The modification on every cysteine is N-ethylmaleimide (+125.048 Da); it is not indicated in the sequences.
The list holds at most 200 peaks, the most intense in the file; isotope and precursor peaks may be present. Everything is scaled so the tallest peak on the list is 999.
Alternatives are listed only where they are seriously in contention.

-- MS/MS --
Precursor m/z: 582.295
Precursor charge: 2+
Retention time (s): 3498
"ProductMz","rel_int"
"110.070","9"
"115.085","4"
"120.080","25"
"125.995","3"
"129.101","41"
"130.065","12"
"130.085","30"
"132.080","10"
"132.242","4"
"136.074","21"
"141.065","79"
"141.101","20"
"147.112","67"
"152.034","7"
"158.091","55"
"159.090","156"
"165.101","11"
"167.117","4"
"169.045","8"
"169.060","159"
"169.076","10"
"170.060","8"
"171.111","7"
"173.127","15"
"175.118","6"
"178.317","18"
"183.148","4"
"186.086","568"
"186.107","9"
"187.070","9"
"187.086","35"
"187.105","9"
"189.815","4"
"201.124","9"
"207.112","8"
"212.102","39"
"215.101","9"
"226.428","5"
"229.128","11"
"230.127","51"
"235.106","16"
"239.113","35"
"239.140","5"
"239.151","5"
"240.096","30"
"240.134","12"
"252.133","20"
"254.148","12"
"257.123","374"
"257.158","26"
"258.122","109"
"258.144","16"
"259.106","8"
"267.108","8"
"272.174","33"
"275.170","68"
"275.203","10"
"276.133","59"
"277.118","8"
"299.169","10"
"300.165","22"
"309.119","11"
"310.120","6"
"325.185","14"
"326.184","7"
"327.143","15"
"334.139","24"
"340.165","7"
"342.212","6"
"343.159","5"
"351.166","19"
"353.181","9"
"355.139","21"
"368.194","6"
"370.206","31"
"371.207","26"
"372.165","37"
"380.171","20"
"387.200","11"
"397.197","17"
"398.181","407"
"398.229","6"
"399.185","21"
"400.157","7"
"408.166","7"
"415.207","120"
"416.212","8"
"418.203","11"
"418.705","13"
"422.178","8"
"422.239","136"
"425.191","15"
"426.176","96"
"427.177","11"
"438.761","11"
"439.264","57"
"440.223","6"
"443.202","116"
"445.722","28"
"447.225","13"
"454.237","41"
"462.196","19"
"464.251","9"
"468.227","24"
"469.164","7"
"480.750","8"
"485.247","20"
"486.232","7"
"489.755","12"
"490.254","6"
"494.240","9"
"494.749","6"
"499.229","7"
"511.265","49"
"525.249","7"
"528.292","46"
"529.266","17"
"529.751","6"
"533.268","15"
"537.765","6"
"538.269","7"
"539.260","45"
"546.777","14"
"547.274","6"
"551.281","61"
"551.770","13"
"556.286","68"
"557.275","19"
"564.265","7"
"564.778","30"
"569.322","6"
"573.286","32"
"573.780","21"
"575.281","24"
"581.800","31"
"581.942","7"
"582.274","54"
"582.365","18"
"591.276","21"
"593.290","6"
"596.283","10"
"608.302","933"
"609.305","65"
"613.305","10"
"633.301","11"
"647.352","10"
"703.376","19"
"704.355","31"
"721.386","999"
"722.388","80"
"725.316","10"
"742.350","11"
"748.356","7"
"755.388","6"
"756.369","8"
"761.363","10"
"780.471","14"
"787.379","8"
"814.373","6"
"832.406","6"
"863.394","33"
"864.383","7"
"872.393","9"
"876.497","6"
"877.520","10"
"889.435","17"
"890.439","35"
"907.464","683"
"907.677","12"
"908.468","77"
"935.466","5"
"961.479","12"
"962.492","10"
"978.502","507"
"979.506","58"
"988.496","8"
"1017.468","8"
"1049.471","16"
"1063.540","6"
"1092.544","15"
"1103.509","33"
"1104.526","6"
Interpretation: ANAWLGEFQK, 99%
Mods: none; Explained intensity: 78%; Bond coverage: 9 of 9; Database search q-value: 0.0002
Peaks accounted for:
* 721.386 = y6
* 608.302 = y5
* 907.464 = y7
* 186.086 = b2
* 978.502 = y8
* 257.123 = b3
* 169.060 = b2-NH3
* 159.090 = imm. W
* 422.239 = y3
* 415.207 = a4
* 443.202 = b4
* 258.122 = int(AW)
* 426.176 = b4-NH3
* 722.388 = y6 13C
* 908.468 = y7 13C
* 275.170 = y2
* 556.286 = b5
* 147.112 = y1
* 609.305 = y5 13C
* 551.281 = y4
* 276.133 = int(FQ)
* 979.506 = y8 13C
* 158.091 = a2
* 230.127 = int(AW-CO)
* 528.292 = a5
* 539.260 = b5-NH3
* 454.237 = y7²⁺
* 129.101 = y1-H2O
* 372.165 = int(NAW)
* 239.113 = b3-H2O
* 890.439 = y7-NH3
* 573.286 = precursor-H2O²⁺
* 704.355 = y6-NH3
* 130.085 = y1-NH3
* 240.096 = b3-NH3
* 445.722 = y7-NH3²⁺
* 257.158 = y2-H2O
* 371.207 = int(AWL)
* 120.080 = imm. F
* 334.139 = int(GEF)
* 591.276 = y5-NH3
* 573.780 = precursor-NH3²⁺
* 485.247 = int(NAWL)
* 703.376 = y6-H2O
* 462.196 = int(GEFQ)
* 258.144 = y2-NH3
* 533.268 = y4-H2O
* 1092.544 = y9
* 425.191 = b4-H2O
* 546.777 = y9²⁺
* 447.225 = int(LGEF)
* 489.755 = y8²⁺
* 961.479 = y8-NH3
* 229.128 = a3
* 427.177 = b4-NH3 13C
* 742.350 = b7
* 725.316 = b7-NH3
* 596.283 = b6-NH3
* 613.305 = b6
* 187.070 = int(GE)
* 872.393 = b8-NH3
* 277.118 = int(EF)
* 1017.468 = b9
* 259.106 = int(EF-H2O)
* 480.750 = y8-H2O²⁺
* 416.212 = a4 13C
* 486.232 = int(WLGE)
* 538.269 = y9-H2O²⁺ 13C
* 171.111 = int(LG)
* 537.765 = y9-H2O²⁺
* 490.254 = y8²⁺ 13C
* 547.274 = y9²⁺ 13C

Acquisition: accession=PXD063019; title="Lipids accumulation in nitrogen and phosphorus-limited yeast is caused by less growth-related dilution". Organisms in this study: Yarrowia lipolytica and Rhodotorula toruloides. The enzyme used for digestion was trypsin. Tandem mass spectra were obtained by HCD.